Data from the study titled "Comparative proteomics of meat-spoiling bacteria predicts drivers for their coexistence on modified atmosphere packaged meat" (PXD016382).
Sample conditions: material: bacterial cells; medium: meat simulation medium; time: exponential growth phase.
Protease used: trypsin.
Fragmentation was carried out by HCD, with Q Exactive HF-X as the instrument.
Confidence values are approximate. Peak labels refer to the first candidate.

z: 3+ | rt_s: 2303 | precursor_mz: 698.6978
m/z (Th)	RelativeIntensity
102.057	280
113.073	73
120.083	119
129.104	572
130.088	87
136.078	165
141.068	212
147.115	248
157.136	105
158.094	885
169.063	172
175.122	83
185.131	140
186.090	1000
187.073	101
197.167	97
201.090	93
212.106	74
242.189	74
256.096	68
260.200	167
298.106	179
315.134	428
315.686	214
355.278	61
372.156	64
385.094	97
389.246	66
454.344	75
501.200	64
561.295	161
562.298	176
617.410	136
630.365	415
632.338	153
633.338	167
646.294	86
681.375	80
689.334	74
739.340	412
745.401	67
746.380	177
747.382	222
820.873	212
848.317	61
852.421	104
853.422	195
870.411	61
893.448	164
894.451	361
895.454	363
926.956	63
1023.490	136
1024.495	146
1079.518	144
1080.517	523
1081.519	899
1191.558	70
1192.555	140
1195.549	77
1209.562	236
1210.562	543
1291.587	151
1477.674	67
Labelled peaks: y1-NH3 158.094, y5 630.365, y13++ 739.340, imm(E) 102.057, y5++ 315.686, y14++ 820.873, imm(Y) 136.078, y8 iso1 1024.495, b5 617.410, y8 1023.490, y1 175.122, b4 454.344, b2 242.189, y13 1477.674, y16++ 926.956, b3 355.278, y15++ 870.411
First choice: KIIVYPNAGDDYDPETKR (very likely)
Mods: none | Molecular formula: C93H144N24O31 | Theoretical neutral mass: 2093.0429 Da | Mass error: +13.7 ppm | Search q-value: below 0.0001 | From protein: Homocysteine S-methyltransferase (mmuM, A0AB35FZ49) | Residues: 241-258 | Protein's organism: Leuconostoc gelidum